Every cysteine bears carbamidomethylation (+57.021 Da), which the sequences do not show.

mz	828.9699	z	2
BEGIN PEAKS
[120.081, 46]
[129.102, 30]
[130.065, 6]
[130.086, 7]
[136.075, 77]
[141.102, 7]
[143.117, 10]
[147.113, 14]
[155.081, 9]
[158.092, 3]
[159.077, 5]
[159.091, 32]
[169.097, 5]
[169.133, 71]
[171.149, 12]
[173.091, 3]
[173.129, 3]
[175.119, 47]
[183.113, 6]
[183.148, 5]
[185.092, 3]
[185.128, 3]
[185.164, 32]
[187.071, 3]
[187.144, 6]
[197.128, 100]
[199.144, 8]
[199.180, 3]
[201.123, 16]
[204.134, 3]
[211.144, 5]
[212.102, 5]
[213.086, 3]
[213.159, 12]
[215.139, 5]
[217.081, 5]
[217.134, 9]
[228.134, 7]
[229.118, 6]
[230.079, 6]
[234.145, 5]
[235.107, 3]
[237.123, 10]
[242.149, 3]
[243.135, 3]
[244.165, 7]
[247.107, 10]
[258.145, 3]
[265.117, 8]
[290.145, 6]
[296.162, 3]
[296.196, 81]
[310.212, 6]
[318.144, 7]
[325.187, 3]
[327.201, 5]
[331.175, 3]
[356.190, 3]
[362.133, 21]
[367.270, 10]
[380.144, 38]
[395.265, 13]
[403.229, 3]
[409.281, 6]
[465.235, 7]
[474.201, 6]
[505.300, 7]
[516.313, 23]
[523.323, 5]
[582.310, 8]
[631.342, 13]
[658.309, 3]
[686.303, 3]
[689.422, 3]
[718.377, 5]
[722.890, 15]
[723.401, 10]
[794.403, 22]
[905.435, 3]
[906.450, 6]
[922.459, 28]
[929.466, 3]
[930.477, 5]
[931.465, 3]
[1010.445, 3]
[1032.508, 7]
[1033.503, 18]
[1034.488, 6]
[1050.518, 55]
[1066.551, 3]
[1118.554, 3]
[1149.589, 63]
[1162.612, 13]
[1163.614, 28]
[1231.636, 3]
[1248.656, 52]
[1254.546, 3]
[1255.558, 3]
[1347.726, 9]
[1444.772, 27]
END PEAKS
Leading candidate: LVPVVVQQYDLLDR
Match confidence: near certain, 99%
Modifications: none
Mass error: +0.4 ppm
Explained intensity: 45%
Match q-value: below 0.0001
Protein: EXPERA domain-containing protein (PTTT1_LOCUS7369, A0A8J9T6J4)
Residues: 96-109
Species: Phaeodactylum tricornutum
Residues the ladder does not order: L1-V2
Assignments: 175.119 [y1] | 290.145 [y2] | 403.229 [y3] | 516.313 [y4] | 631.342 [y5] | 794.403 [y6] | 922.459 [y7] | 1050.518 [y8] | 1149.589 [y9] | 1248.656 [y10] | 1347.726 [y11] | 1444.772 [y12] | 722.890 [y12++] | 213.159 [b2] | 310.212 [b3] | 409.281 [b4] | 158.092 [y1-NH3] | 905.435 [y7-NH3] | 1032.508 [y8-H2O] | 1231.636 [y10-NH3] | 185.164 [a2] | 296.196 [internal VPV] | 327.201 [internal VVQ] | 356.190 [internal VQQ] | 395.265 [internal VPVV] | 523.323 [internal PVVVQ] | 136.075 [immonium Y]

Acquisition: The sample was sourced from Phaeodactylum tricornutum. Experimental condition: material: cells. Cleavage enzyme: trypsin. Spectrometer: Q Exactive Plus.